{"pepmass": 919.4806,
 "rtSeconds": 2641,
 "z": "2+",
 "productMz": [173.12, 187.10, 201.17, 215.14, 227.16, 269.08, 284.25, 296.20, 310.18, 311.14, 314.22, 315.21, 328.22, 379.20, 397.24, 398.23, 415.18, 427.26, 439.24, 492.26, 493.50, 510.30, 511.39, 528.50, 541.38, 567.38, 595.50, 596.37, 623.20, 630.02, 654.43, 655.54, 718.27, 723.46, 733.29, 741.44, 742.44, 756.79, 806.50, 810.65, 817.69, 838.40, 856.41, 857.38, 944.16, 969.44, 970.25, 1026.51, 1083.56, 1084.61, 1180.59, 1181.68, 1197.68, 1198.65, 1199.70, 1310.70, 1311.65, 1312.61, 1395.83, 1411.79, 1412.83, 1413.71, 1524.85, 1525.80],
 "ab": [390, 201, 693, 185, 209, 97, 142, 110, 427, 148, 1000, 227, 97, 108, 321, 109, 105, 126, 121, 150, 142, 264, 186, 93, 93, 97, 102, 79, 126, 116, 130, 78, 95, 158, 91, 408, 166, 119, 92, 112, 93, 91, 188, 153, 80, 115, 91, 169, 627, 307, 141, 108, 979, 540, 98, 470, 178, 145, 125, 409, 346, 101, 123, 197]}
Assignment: SILLTINGGLDSSQEYK, 99%
PTMs: none
Share of listed intensity explained: 68%
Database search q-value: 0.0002
Source protein: S-layer domain protein (Ccel_3397, B8I1Q0)
Neutral mass: 1836.947 Da
Order taken from the database: S1-I2, Y16-K17
Peak identities: y2 = 310.18, y3 = 439.24, y4 = 567.38, y5 = 654.43, y6 = 741.44, y7 = 856.41, y8 = 969.44, y9 = 1026.51, y10 = 1083.56, y11 = 1197.68, y12 = 1310.70, y13 = 1411.79, y14 = 1524.85, b2 = 201.17, b3 = 314.22, b4 = 427.26, b5 = 528.50, y6-H2O = 723.46, y7-H2O = 838.40, y11-NH3 = 1180.59, y15-H2O++ = 810.65, b3-H2O = 296.20, b5-H2O = 510.30, a2 = 173.12, y6 iso1 = 742.44, y8 iso1 = 970.25, y10 iso1 = 1084.61, y11-NH3 iso1 = 1181.68, y11 iso1 = 1198.65, y12 iso1 = 1311.65, y13 iso1 = 1412.83

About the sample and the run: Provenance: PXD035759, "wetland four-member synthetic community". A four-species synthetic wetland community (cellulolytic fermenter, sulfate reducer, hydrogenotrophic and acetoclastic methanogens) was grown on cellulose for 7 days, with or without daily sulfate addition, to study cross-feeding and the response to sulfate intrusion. Digestion: trypsin. For these measurements the instrument was LTQ Orbitrap Elite and fragmentation was done by HCD. Fragment m/z values are accurate only to about 0.5.